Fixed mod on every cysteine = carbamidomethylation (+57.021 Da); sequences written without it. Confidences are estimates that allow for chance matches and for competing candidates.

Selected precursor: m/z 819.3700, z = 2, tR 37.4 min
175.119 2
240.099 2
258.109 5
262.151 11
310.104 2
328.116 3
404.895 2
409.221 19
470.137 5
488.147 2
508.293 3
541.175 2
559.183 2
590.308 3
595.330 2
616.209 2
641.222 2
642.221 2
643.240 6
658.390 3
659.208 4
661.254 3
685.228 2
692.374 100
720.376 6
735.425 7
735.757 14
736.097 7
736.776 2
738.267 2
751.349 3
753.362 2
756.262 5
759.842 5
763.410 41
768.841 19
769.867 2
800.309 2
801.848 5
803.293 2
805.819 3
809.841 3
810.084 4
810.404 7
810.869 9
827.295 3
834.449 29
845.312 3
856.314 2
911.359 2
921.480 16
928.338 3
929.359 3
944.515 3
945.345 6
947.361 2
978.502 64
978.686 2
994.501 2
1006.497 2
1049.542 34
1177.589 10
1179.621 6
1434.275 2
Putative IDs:
- (ac)-ECEQAGSAAPSVFSR (high)
Chemical formula: C67H104N20O26S
Mass error: +6.3 ppm
Bond coverage: 11 of 14
Protein's organism: Homo sapiens
Ions assigned:
| m/z | ion |
|---|---|
| 692.374 | y6 |
| 978.502 | y10 |
| 763.410 | y7 |
| 1049.542 | y11 |
| 834.449 | y8 |
| 409.221 | y3 |
| 921.480 | y9 |
| 262.151 | y2 |
| 1177.589 | y12 |
| 258.109 | internal EQ |
| 508.293 | y4 |
| 928.338 | b9-H2O |
| 175.119 | y1 |
| 642.221 | b5-H2O |
| 240.099 | internal EQ-H2O |

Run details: Sample origin: Homo sapiens. The peptides result from digestion with trypsin. Fragment ions were generated by HCD.